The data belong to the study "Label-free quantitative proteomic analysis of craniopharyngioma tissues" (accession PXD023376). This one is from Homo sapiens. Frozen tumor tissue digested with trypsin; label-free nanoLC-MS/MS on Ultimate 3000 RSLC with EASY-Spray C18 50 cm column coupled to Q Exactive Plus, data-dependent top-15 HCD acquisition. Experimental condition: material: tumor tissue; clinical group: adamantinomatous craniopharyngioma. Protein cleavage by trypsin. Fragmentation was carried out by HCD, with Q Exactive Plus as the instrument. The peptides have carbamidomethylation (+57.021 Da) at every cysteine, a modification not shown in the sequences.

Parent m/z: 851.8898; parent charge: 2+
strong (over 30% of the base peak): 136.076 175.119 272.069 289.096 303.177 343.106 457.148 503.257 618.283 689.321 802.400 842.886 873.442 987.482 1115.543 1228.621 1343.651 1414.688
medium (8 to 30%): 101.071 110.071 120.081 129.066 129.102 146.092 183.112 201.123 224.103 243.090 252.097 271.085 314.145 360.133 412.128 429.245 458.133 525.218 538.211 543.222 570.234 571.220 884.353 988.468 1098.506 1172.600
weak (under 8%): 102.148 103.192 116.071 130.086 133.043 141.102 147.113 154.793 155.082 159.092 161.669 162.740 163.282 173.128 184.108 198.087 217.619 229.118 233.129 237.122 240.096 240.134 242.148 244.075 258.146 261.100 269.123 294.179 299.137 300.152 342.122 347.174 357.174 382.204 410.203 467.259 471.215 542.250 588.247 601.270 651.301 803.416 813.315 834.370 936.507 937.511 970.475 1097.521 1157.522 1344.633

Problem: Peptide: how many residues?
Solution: Peptide length = 15 residues.

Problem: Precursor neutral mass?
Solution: 1701.765 Da. Working: subtract the proton mass 1.00728 from the m/z, then multiply by 2.

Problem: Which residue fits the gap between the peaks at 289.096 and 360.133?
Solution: For a gap of 71.037, the match is alanine (A), with residue mass 71.037.

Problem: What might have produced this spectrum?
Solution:
1. QCAN[Deamidated]LQNAIADAEQR (99%)

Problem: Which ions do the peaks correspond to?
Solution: a(1) at 101.071 | immonium C(cam) at 133.043 | y(1) at 175.119 | int N[Deamidated]L-28 at 201.123 | int N[Deamidated]L at 229.118 | int LQ at 242.148 | a(2) at 261.100 | b(2)-18 at 271.085 | b(2)-17 at 272.069 | b(2) at 289.096 | int AN[Deamidated]L at 300.152 | y(2) at 303.177 | int QNA at 314.145 | b(3)-18 at 342.122 | b(3)-17 at 343.106 | int N[Deamidated]LQ at 357.174 | b(3) at 360.133 | b(4)-18 at 457.148 | b(4)-17 at 458.133 | y(4) at 503.257 | b(5)-18 at 570.234 | b(5)-17 at 571.220 | b(5) at 588.247 | y(5) at 618.283 | y(6) at 689.321 | y(7) at 802.400 | b(7)-17 at 813.315 | parent-18^2 at 842.886 | y(8) at 873.442 | b(8)-17 at 884.353 | y(9) at 987.482 | y(10)-17 at 1098.506 | y(10) at 1115.543 | y(11) at 1228.621 | y(12) at 1343.651 | y(13) at 1414.688

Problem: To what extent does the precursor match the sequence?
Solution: Against the calculated m/z of 851.8943, the error is -5.3 ppm.

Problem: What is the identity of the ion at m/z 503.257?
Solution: That peak, m/z 503.257, is y(4): the last 4 residues (AEQR), charge 1+.

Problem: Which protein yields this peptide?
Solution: Keratin, type II cytoskeletal 5 (KRT5, P13647), residues 406 to 420.

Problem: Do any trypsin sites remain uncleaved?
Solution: None.